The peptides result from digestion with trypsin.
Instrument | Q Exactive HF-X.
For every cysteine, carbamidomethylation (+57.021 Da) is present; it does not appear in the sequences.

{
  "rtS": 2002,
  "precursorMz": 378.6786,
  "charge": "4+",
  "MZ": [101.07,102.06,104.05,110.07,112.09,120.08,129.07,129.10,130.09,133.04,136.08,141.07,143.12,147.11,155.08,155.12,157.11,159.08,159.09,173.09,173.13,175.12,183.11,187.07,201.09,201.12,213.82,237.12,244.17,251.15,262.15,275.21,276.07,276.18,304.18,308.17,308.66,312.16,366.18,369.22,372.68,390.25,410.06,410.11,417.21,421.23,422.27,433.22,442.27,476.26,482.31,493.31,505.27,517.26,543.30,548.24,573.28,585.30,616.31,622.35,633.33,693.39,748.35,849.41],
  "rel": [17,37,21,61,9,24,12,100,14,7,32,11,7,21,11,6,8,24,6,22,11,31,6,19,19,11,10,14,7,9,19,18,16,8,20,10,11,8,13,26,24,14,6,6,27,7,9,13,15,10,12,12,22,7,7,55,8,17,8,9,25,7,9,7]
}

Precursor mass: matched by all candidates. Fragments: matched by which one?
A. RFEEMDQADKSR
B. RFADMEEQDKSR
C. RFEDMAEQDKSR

Option C. Matched b and y fragment ions: 6 for A, 6 for B and 9 for C.

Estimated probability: 99%
Explained peaks:
175.12,y1
262.15,y2
390.25,y3
505.27,y4
633.33,y5
417.21,y7²⁺
304.18,b2
433.22,b3
548.24,b4
157.11,y1-H2O
616.31,y5-NH3
308.17,y5-H2O²⁺
308.66,y5-NH3²⁺
372.68,y6-H2O²⁺
101.07,Q immonium
102.06,E immonium
104.05,M immonium
112.09,R-NH3 immonium
120.08,F immonium